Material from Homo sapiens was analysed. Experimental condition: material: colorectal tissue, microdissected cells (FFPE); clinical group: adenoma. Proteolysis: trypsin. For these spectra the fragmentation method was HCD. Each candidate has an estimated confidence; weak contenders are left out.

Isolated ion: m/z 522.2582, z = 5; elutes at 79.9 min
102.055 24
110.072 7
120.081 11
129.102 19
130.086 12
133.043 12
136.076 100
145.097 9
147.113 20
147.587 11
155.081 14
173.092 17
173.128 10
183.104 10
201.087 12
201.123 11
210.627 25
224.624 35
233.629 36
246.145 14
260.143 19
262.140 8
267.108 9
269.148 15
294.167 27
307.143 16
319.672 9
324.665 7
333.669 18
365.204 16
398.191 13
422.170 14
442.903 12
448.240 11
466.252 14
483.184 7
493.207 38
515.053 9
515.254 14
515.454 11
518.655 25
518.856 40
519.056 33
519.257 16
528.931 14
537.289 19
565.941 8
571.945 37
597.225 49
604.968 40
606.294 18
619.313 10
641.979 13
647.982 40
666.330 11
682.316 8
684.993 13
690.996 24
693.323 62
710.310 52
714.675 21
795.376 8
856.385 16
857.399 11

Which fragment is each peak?
147.113 → y1
307.143 → y2
442.903 → y11³⁺
528.931 → y13³⁺
571.945 → y14³⁺
604.968 → y15³⁺
647.982 → y16³⁺
690.996 → y17³⁺
714.675 → y18³⁺
294.167 → b2
147.587 → b2²⁺
365.204 → b3
183.104 → b3²⁺
466.252 → b4
233.629 → b4²⁺
537.289 → b5
269.148 → b5²⁺
666.330 → b6
333.669 → b6²⁺
795.376 → b7
398.191 → b7²⁺
129.102 → y1-H2O
130.086 → y1-NH3
448.240 → b4-H2O
224.624 → b4-H2O²⁺
260.143 → b5-H2O²⁺
324.665 → b6-H2O²⁺
518.655 → p-H2O⁵⁺
518.856 → p-NH3⁵⁺
145.097 → int AT-CO
155.081 → int PG
173.092 → int AT
201.087 → int AE
102.055 → imm. E
110.072 → imm. H
133.043 → imm. C(cam)
519.056 → p-NH3⁵⁺ M+1
519.257 → p-NH3⁵⁺ M+2

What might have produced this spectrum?
RHATAEEVEEEERDRIPGPVC[Carbamidomethyl]K (99%)
Probable co-eluting peptide: HESENLYSIAC[Carbamidomethyl]DK/3 at m/z 522.57, with y2 262.140, b2 267.108, y3 422.170, b4 483.184, y4 493.207, b5 597.225, y5 606.294, y6 693.323, b6 710.310, y7 856.385